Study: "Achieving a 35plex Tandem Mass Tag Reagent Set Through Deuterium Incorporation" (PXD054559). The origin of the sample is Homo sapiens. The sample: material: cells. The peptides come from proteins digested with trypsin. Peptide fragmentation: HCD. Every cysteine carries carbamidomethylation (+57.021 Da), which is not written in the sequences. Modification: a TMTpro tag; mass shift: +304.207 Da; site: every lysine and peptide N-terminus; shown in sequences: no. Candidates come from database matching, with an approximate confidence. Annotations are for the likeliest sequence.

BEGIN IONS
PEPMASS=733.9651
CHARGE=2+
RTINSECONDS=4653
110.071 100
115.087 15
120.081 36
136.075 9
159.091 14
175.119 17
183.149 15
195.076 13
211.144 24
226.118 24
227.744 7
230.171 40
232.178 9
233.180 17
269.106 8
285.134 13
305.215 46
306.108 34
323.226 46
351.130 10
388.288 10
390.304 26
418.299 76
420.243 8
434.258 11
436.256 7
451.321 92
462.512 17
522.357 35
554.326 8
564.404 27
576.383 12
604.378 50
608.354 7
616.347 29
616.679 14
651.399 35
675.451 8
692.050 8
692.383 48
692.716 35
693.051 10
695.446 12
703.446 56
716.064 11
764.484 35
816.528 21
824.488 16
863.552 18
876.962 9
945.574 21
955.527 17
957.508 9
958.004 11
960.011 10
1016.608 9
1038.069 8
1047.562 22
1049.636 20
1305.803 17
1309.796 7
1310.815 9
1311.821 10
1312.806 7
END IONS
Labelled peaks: y(1) 451.321 | y(2) 522.357 | y(3) 651.399 | y(4) 764.484 | y(5) 863.552 | y(6) 1049.636 | b(1) 418.299 | b(2) 604.378 | b(3) 703.446 | b(4) 816.528 | b(5) 945.574 | b(6) 1016.608 | a(1) 390.304 | a(2) 576.383 | a(3) 675.451 | imm W 159.091 | whole tag 305.215
Interpretation: LWVIEAK (0.99)
Modified residues: only the fixed ones
Calculated monoisotopic mass: 1465.9154 Da
Share of listed intensity explained: 40%
Cleavages seen: 6 of 6
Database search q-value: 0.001
Source protein: Disabled homolog 2-interacting protein (DAB2IP, Q5VWQ8)
Residues: 217-223
Precursor neutral mass: 1465.916 Da